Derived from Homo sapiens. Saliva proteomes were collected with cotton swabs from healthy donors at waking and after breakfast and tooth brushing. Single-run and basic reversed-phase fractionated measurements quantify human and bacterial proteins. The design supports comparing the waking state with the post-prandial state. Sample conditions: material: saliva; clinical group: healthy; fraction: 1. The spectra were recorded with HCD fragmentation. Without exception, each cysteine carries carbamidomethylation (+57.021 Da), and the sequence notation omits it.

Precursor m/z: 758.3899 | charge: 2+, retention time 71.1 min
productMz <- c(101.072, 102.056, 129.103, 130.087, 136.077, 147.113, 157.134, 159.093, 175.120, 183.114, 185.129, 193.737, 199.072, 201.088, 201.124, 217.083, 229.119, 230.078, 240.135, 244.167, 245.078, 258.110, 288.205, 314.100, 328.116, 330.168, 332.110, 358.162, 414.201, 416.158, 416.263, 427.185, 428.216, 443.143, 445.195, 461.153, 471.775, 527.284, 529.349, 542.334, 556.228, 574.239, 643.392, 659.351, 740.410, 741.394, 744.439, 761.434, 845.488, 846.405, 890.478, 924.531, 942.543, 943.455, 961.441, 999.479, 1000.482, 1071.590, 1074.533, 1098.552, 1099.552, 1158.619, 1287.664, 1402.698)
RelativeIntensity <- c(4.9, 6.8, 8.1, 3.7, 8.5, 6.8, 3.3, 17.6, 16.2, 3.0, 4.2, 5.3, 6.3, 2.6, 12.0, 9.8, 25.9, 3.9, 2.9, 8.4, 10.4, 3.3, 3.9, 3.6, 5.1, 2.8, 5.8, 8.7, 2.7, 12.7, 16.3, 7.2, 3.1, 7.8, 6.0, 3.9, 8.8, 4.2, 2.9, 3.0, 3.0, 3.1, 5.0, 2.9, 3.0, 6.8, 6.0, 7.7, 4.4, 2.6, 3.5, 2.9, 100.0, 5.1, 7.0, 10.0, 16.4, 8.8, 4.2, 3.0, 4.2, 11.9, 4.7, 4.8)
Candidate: IDESEPTTNIQIR
Probability correct: 99%
Modified residues: none; Calculated mass: 1514.7577 Da; Matched intensity: 63%; Source protein: NSFL1 cofactor p47 (NSFL1C, Q9UNZ2); Species: Homo sapiens; Observed mass: 1514.765 Da
Identified fragments: 101.07 is immonium Q, 102.06 is immonium E, 175.12 is y1, 199.07 is internal ES-H2O, 201.12 is a2, 217.08 is internal ES, 229.12 is b2, 245.08 is internal DE, 288.21 is y2, 314.10 is internal DES-H2O, 330.17 is a3, 332.11 is internal DES, 358.16 is b3, 414.20 is internal PTTN, 416.26 is y3, 427.19 is b4-H2O, 445.20 is b4, 461.15 is internal DESE, 471.78 is y8(2+), 527.28 is internal PTTNI, 529.35 is y4, 556.23 is b5-H2O, 574.24 is b5, 643.39 is y5, 744.44 is y6, 845.49 is y7, 924.53 is y8-H2O, 942.54 is y8, 1071.59 is y9, 1158.62 is y10, 1287.66 is y11, 1402.70 is y12